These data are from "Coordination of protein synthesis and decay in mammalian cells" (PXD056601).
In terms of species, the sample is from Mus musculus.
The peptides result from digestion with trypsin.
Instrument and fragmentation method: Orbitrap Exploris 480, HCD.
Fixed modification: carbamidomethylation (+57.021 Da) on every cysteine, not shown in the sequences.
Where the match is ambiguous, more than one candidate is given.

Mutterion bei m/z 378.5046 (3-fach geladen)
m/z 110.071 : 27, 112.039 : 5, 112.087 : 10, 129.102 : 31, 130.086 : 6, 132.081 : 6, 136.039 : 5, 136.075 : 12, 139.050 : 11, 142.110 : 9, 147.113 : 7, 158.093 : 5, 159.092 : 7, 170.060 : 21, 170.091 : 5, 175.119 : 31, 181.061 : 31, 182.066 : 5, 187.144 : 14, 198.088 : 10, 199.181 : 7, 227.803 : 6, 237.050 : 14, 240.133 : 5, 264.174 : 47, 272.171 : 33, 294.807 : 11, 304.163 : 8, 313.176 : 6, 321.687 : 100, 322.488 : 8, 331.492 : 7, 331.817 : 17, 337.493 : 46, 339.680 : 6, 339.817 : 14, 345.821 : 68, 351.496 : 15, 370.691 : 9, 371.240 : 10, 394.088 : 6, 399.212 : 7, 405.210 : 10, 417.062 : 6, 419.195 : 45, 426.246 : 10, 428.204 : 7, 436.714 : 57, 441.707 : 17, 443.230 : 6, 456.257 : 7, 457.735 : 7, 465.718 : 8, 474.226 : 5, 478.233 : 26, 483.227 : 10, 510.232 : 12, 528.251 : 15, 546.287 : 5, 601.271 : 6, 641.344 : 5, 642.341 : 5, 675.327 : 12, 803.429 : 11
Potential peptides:
- NM[Oxidation]DDDRVPR (99%)
Mods: oxidation on M2
Elemental formula: C43H72N16O18S
Theoretical neutral mass: 1132.4931 Da
Error: -1.0 ppm
Protein: Eukaryotic translation initiation factor 3 subunit A (Eif3a, P23116)
Position in protein: 1112-1120
Neutral mass: 1132.492 Da
Stretches of unproven order: none
Ions assigned: {"175.119": "y1", "272.171": "y2", "371.240": "y3", "264.174": "y4^2", "321.687": "y5^2", "436.714": "y7^2", "510.232": "y8^2", "158.093": "y1-NH3", "313.176": "y5-NH3^2", "370.691": "y6-NH3^2", "428.204": "y7-NH3^2", "478.233": "y8-CH4SO^2", "198.088": "b2-CH4SO", "112.087": "Imm-R-NH3"}